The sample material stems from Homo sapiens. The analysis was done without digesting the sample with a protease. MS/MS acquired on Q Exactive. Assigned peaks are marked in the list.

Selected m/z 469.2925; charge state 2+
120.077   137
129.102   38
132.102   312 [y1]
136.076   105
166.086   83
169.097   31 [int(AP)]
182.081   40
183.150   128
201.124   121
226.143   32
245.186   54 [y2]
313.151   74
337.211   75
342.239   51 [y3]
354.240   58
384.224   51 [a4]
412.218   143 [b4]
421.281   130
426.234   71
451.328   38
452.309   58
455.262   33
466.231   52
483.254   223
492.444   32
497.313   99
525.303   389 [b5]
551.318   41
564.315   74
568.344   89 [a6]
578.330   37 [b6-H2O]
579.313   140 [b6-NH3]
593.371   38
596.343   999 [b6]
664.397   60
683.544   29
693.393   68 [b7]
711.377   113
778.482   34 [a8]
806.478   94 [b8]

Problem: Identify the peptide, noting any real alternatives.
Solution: KPGEIAPLL, almost certain